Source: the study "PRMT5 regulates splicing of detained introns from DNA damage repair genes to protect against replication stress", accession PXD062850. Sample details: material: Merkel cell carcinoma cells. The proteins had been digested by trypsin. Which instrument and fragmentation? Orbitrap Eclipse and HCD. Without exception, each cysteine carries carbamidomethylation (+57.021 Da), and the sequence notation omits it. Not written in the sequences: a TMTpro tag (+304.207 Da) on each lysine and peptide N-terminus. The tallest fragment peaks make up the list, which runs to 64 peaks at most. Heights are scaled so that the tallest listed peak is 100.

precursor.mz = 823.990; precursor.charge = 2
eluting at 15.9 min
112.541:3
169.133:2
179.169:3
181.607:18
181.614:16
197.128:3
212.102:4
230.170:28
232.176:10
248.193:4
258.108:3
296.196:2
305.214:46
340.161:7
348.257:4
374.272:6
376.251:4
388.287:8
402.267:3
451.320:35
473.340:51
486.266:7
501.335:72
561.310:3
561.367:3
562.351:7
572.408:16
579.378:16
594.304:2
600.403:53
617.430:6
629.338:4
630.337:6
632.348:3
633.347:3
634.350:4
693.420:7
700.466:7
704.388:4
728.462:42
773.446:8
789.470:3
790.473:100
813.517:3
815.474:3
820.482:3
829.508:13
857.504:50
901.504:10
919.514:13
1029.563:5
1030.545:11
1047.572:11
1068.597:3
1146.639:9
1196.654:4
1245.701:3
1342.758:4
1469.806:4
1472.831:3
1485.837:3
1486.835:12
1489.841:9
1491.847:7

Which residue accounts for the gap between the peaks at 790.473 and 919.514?
Observed difference: 129.041. Matching residue: glutamate (E). Residue mass: 129.043.

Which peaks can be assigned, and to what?
451.320	y1 +K
579.378	y2 +Q
693.420	y3 +N
790.473	y4 +P
919.514	y5 +E
1047.572	y6 +Q
1146.639	y7 +V
1245.701	y8 +V
402.267	b1 +P
501.335	b2 +V
600.403	b3 +V
728.462	b4 +Q
857.504	b5 +E
1068.597	b7 +PN
1196.654	b8 +Q
561.367	y2-H2O
562.351	y2-NH3
773.446	y4-NH3
901.504	y5-H2O
1029.563	y6-H2O
1030.545	y6-NH3
374.272	a1
473.340	a2
572.408	a3
700.466	a4
829.508	a5
815.474	parent-NH3^2
212.102	internal PN
258.108	internal QE
340.161	internal PNQ
305.214	tag ion

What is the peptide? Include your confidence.
PVVQEPNQK (near certain)